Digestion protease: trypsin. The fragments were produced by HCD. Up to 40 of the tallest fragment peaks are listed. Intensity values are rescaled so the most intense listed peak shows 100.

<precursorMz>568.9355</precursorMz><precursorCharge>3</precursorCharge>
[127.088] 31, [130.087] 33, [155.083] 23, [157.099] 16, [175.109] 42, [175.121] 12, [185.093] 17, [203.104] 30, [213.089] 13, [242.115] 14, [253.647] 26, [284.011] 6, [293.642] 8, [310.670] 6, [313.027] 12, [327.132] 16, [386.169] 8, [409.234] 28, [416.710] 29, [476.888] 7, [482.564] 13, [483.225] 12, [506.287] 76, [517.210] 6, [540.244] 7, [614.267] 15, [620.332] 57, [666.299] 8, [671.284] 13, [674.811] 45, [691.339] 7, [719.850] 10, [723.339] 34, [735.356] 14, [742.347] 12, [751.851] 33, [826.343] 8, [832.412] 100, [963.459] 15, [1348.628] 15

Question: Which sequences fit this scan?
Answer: TTGPPSGQM[+15.9949]PDNPPHR
Estimated probability: 0.98

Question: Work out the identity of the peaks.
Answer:
* 175.121 = y1+
* 409.234 = y3+
* 506.287 = y4+
* 253.647 = y4++
* 620.332 = y5+
* 310.670 = y5++
* 735.356 = y6+
* 832.412 = y7+
* 416.710 = y7++
* 1348.628 = y12+
* 674.811 = y12++
* 723.339 = y13++
* 482.564 = y13+++
* 751.851 = y14++
* 203.104 = b2+
* 666.299 = y12-NH3++
* 691.339 = y13-CH4SO++
* 719.850 = y14-CH4SO++
* 185.093 = b2-H2O+
* 242.115 = b3-H2O+
* 175.109 = a2+
* 127.088 = int. GP-CO
* 155.083 = int. GP
* 213.089 = int. PD
* 327.132 = int. PDN
* 517.210 = int. PSGQM[+15.9949]
* 614.267 = int. PPSGQM[+15.9949]